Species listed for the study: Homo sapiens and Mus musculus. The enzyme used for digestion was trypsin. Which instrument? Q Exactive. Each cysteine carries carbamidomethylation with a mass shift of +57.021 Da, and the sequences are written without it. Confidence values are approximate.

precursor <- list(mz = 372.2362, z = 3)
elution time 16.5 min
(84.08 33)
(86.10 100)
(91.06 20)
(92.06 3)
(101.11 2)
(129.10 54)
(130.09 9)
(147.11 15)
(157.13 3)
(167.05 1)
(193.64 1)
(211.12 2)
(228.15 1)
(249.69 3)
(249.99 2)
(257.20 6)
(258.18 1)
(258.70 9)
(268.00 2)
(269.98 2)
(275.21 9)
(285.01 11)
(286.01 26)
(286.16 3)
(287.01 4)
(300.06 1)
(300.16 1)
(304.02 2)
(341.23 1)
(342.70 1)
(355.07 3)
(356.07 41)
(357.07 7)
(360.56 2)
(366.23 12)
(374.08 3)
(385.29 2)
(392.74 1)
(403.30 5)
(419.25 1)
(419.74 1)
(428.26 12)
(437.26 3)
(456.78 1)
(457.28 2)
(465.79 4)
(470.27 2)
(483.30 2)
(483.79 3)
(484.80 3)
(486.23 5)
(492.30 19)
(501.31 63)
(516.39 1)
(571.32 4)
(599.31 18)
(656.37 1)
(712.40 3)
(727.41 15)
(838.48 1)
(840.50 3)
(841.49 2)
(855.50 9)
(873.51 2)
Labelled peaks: y1+ at 147.11, y2+ at 275.21, y3+ at 403.30, y4+ at 516.39, y4++ at 258.70, y7++ at 465.79, y8++ at 501.31, b3+ at 341.23, b4+ at 470.27, b5+ at 599.31, b5++ at 300.16, b6+ at 712.40, b7+ at 840.50, b8++ at 484.80, y1-H2O+ at 129.10, y1-NH3+ at 130.09, y2-H2O+ at 257.20, y2-NH3+ at 258.18, y3-H2O+ at 385.29, y3-NH3++ at 193.64, y7-H2O++ at 456.78, y7-NH3++ at 457.28, y8-H2O++ at 492.30, a2+ at 157.13, a5+ at 571.32, precursor-H2O+++ at 366.23, internal AR at 228.15, internal AREE at 486.23, K-NH3 immonium at 84.08, L/I immonium at 86.10, K immonium at 101.11
Peptide matches:
#1 IAREEIKKK	0.99
Modified residues: none
Chemical formula: C49H91N15O14
Theoretical neutral mass: 1113.6870 Da
Matched intensity: 67%
Bonds covered: 8 of 8
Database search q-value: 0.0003
Source protein: Cytochrome c oxidase assembly protein COX20, mitochondrial (COX20, Q5RI15)
Location: 90-98